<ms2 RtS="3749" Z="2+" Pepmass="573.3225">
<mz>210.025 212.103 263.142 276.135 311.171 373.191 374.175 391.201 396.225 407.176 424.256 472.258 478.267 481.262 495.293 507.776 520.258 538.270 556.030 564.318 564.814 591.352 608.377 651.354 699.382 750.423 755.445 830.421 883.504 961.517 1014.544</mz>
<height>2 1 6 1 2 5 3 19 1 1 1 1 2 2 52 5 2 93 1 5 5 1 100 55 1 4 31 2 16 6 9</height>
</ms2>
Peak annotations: 263.142: y2; 391.201: y3; 538.270: y4; 651.354: y5; 750.423: y6; 961.517: y8; 396.225: b4; 495.293: b5; 608.377: b6; 755.445: b7; 883.504: b8; 1014.544: b9; 373.191: y3-H2O; 374.175: y3-NH3; 520.258: y4-H2O; 478.267: b5-NH3; 591.352: b6-NH3; 564.318: prec-H2O++; 564.814: prec-NH3++; 212.103: int(PN); 276.135: int(FQ); 311.171: int(PNV); 407.176: int(FQM); 424.256: int(IPNV); 699.382: int(PNVLFQ)
Assignment: AIPNVLFQML
Confidence in the match: 99%
Close rivals: none
Modified residues: none
Molecular formula: C54H88N12O13S
Theoretical neutral mass: 1144.6315 Da
Precursor mass error: -0.9 ppm
Cleavages seen: 7 of 9
Protein: Pyruvate carboxylase (pycA, A0A0H3JRU9)
Position in protein: 603-612
Species: Staphylococcus aureus
Measured neutral mass: 1144.630 Da
Termini: one end was not made by the enzyme
Residues whose order the peaks leave open: A1-I2, P3-N4

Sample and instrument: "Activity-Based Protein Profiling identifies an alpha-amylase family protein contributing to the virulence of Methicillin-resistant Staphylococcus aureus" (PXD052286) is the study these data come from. In terms of species, the sample is from Staphylococcus aureus. Sample details: strain: USA300 JE2; material: cells; medium: tryptic soy agar with 100 mM MgCl2; time: 24 h growth; extract: streptavidin enrichment of probe-labelled proteins. Peptides were generated by digestion with trypsin. Spectra from LTQ Orbitrap, fragmentation method CID.